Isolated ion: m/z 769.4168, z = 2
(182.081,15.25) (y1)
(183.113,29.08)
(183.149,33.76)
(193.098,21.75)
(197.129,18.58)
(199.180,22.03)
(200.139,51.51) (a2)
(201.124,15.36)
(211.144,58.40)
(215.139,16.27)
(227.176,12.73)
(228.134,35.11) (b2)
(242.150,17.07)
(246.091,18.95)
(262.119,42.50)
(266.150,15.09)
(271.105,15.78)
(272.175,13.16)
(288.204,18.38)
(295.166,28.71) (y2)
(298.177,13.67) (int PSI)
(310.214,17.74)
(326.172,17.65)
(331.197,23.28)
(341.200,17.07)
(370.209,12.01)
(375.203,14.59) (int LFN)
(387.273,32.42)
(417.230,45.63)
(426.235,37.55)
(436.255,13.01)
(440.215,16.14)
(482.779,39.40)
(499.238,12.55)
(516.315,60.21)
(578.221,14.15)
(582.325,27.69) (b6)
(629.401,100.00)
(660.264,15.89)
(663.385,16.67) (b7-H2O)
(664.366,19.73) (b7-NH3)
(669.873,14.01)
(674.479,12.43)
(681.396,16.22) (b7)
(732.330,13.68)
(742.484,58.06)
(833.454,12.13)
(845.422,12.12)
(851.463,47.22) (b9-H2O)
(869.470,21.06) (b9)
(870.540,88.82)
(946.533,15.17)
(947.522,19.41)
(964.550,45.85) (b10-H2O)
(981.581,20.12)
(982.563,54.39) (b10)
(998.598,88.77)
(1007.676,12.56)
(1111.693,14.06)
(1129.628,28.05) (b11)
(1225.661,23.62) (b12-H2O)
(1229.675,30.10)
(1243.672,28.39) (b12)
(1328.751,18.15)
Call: QVGPSIVSTLFNIY - confident, 99%
Modifications: none
Formula: C72H112N16O21
Calculated monoisotopic mass: 1536.8188 Da
Precursor mass error: +0.2 ppm
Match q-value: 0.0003
Protein: ARF guanine-nucleotide exchange factor 2 (GEA2, P39993)
Location: 812-825
Species: Saccharomyces cerevisiae
Stretches of unproven order: Q1-V2, G3-I6, S8-T9

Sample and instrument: The origin of the sample is Saccharomyces cerevisiae. The sample: material: affinity pull-down eluate. Cleaved with trypsin. The instrument was Orbitrap Fusion Lumos. Fragment peaks have been charge-reduced to 1+ wherever their charge could be determined.